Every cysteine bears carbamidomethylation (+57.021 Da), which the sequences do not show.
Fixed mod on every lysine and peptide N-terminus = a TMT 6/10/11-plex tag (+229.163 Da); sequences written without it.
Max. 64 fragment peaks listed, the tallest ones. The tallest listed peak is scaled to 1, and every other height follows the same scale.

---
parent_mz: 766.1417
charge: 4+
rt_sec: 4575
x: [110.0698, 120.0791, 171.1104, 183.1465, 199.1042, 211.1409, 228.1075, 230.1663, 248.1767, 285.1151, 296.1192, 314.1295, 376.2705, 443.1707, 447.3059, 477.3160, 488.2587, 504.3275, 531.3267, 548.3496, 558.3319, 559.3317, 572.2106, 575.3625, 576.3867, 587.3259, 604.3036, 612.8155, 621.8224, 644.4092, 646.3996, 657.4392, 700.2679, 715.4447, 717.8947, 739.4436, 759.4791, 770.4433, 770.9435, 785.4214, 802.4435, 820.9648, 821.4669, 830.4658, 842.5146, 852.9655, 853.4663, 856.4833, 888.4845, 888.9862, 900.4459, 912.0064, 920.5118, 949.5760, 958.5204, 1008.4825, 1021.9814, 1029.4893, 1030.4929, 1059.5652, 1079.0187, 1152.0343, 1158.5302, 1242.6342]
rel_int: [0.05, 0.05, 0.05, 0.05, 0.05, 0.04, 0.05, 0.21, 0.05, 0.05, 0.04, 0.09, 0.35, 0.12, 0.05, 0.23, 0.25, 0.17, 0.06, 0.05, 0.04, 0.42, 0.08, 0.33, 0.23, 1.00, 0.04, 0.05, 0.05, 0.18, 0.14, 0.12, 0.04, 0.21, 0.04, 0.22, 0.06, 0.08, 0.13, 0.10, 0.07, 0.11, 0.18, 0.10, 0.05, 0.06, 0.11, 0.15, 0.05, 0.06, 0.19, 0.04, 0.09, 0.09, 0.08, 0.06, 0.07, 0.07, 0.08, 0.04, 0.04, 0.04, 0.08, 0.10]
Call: SGGGVPTDEEQATGLEREIM(ox)IAAQK
Conf.: 99%
Modifications: oxidation on M20
Theoretical neutral mass: 3060.5803 Da
Mass error: -13.9 ppm
Intensity explained: 66%
Bonds covered: 15 of 24
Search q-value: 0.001
Cleavage: one end was not made by the enzyme
Order taken from the database: S1-G4, P6-T7, G14-E18, I19-M20
Annotated peaks:
b5	587.33
a5	559.33
y1	376.27
y3	575.36
b4	488.26
intact tag	230.17
b8	900.45
y13-CH4SO^2 M+1	821.47
y2	504.33
y14-CH4SO^2	856.48
y4	646.40
y12-CH4SO^2 M+1	770.94
PTDE internal	443.17
y13-CH4SO^2	820.96
y13^2 M+1	853.47
b7	785.42
PTD internal	314.13
y12-CH4SO^2	770.44
b10	1158.53
b9 M+1	1030.49
PTDEE internal	572.21
b9	1029.49
y12^2	802.44
b18^2	1021.98
y14^2 M+1	888.99
y5	759.48
y13^2	852.97
y14^2	888.48
y6-CH4SO	842.51
PTD-H2O internal	296.12
b20^2	1152.03
PTDEEQ internal	700.27
y3-NH3	558.33

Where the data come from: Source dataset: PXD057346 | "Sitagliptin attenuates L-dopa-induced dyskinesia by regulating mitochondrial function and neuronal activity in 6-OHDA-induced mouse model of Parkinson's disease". The sample under study is from Mus musculus. The sample: run type: fraction series; material: striatum; mixed conditions: vehicle + L-dopa and sitagliptin + L-dopa; fraction: fraction 09. Protein cleavage by trypsin. Instrument and fragmentation method: Orbitrap Exploris 240, HCD.